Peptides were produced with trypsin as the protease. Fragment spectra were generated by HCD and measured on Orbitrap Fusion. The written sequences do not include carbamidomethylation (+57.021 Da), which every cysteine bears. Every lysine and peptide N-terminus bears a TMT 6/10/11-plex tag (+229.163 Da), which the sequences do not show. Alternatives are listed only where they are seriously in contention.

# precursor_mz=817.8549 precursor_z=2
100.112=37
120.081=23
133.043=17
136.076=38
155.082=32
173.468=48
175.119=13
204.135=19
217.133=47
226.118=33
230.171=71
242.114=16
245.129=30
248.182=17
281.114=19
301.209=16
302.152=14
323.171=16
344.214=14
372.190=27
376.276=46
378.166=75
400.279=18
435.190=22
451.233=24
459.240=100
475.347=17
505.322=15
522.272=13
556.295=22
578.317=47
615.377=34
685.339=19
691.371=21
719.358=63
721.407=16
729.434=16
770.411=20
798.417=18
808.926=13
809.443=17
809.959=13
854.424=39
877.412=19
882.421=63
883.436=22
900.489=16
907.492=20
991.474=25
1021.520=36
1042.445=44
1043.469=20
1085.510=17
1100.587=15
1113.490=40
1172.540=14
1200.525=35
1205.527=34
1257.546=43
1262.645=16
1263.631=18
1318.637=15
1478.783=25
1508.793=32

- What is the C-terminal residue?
  Aspartate (D).

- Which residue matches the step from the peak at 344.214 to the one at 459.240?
  For a gap of 115.026, the match is aspartate (D), with residue mass 115.027.

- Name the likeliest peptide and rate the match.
  NDPYYCASGPFD - 0.99

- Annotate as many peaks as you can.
  281.114: y2 | 378.166: y3 | 435.190: y4 | 344.214: b1 | 459.240: b2 | 556.295: b3 | 719.358: b4 | 882.421: b5 | 1042.445: b6 | 1113.490: b7 | 1200.525: b8 | 1257.546: b9 | 854.424: a5 | 242.114: int(SGP) | 302.152: int(GPF) | 120.081: Imm-F | 133.043: Imm-C(cam) | 136.076: Imm-Y | 230.171: cleaved tag

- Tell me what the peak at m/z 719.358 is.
  The ion b4 accounts for m/z 719.358: the first 4 residues (NDPY), charge 1+.

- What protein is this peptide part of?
  Polycystin cation channel PKD1/PKD2 domain-containing protein (CHLRE_17g715300v5, A0A2K3CPX6), residues 367 to 378 (not unique: other genes encoding it, 1).